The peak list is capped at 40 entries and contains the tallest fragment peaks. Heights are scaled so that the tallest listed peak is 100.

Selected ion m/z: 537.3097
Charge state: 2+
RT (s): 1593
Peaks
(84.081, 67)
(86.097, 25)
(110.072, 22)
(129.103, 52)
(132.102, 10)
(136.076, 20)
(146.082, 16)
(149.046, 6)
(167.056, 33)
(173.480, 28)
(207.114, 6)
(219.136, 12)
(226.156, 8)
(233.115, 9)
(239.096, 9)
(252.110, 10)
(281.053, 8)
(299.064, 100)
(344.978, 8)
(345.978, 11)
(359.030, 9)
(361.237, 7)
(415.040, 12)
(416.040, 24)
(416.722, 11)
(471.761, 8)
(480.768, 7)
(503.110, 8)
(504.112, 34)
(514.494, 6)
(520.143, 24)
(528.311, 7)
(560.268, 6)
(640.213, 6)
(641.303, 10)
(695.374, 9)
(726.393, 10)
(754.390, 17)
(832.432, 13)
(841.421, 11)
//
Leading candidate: KLHNKAYSI
Match confidence: 0.99
Modifications: none
Formula: C49H80N14O13
Error: +1.8 ppm
Backbone bonds with an ion: 4 of 8
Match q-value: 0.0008
Source protein: Glomulin (GLMN, Q92990)
Protein positions: 135-143
Measured neutral mass: 1072.605 Da
Order taken from the database: K1-L2, N4-Y7
Marked peaks:
| m/z | ion |
|---|---|
| 84.08 | immonium K-NH3 |
| 86.10 | immonium L/I |
| 110.07 | immonium H |
| 132.10 | y1 |
| 136.08 | immonium Y |
| 219.14 | y2 |
| 361.24 | b3-H2O |
| 416.72 | y7^2 |
| 471.76 | b8^2 |
| 695.37 | y6 |
| 832.43 | y7 |

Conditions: The analysed material came from Homo sapiens. Conditions of this sample: run type: fraction series; strain: SK-N-MC expressing HLA-A*02:01; material: cells; health: Ewing sarcoma; treatment: interferon gamma; dose: 100 IU/mL; time: 24 h; extract: HLA class I peptides (bb7.2 immunoprecipitation); fraction: 4. Enzyme field: none; sample not digested. MS instrument: Orbitrap Fusion | fragmentation: HCD.